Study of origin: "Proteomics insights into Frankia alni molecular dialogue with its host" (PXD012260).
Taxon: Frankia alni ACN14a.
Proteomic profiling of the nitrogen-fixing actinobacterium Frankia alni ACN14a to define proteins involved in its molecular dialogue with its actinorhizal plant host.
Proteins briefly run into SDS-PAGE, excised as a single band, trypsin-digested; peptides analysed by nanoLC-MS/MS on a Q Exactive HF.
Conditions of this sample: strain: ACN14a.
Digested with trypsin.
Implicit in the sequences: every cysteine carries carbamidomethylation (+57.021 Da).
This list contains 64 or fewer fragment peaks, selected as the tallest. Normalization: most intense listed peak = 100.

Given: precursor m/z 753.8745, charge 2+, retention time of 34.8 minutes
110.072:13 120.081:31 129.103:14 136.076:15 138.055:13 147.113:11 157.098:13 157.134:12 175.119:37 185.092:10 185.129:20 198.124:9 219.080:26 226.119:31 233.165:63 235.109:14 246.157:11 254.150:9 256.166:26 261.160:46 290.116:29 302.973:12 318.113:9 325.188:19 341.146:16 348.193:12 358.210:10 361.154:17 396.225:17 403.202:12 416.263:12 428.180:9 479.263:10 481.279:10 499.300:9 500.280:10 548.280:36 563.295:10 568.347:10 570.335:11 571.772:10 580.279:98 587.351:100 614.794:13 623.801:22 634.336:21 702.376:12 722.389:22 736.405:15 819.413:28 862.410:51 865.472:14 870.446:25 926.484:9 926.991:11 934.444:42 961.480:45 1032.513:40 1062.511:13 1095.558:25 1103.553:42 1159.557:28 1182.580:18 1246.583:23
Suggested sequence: IFSPQDGQAM[Oxidation]GLAR (0.99)
Molecular formula: C64H103N19O21S | Theoretical neutral mass: 1505.7297 Da | Explained intensity: 46% | Cleavages seen: 10 of 13 | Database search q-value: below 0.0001 | Organism: Frankia alni | Measured neutral mass: 1505.734 Da
Fragment ions:
F immonium 120.081
y1 175.119
a2 233.165
y2 246.157
b2 261.160
internal PQD 341.146
b3 348.193
y4 416.263
internal SPQD 428.180
y5-CH4SO 499.300
y11-CH4SO 2+ 548.280
y5 563.295
y6-CH4SO 570.335
y11-NH3 2+ 571.772
y11 2+ 580.279
y12-H2O 2+ 614.794
y12 2+ 623.801
y6 634.336
y8 819.413
y9-CH4SO 870.446
y9 934.444
y10 1062.511
y11-CH4SO 1095.558
y11 1159.557
y12 1246.583